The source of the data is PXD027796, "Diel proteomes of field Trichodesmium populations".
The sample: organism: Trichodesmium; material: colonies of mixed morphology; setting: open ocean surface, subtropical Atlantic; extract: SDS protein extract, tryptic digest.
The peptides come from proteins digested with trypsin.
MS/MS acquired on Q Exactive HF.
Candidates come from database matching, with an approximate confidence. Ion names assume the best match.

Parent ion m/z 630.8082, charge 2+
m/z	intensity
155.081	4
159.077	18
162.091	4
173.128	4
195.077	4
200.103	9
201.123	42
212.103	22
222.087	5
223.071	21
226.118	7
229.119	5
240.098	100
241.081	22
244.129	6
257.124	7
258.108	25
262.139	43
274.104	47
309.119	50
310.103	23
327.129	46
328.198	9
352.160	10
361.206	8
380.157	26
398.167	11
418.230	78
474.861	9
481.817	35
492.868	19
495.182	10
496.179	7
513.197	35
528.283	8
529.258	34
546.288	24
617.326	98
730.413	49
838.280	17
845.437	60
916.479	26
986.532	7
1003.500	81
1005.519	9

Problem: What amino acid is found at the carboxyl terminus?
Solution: The residue is lysine (K).

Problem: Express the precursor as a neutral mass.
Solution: Multiplying (m/z − 1.00728) by 2 gives a neutral mass of 1259.602 Da.

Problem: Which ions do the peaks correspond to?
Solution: y2 +DK at 262.139, y3 +V at 361.206, y4 +G at 418.230, y5 +Q at 546.288, y6 +A at 617.326, y7 +I at 730.413, y8 +D at 845.437, y9 +A at 916.479, y10 +S at 1003.500, b2 +EQ at 258.108, y2-H2O at 244.129, y5-H2O at 528.283, y5-NH3 at 529.258, b2-H2O at 240.098, b2-NH3 at 241.081, b3-H2O at 327.129, b4-H2O at 398.167, b5-H2O at 513.197, int. SA at 159.077, int. AQ at 200.103, int. DI-CO at 201.123, int. DI at 229.119, int. AQG at 257.124, int. SAD at 274.104

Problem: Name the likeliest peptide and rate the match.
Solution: EQSADIAQGVDK (prob. 0.99)

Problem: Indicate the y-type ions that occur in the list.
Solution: y2, y3, y4, y5, y6, y7, y8, y9 and y10.

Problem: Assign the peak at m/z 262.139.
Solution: Peak at m/z 262.139, assigned y2: the last 2 residues (DK), charge 1+.

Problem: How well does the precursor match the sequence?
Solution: The theoretical m/z is 630.8070, which gives an error of +2.0 ppm.

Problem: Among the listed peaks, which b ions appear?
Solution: b2.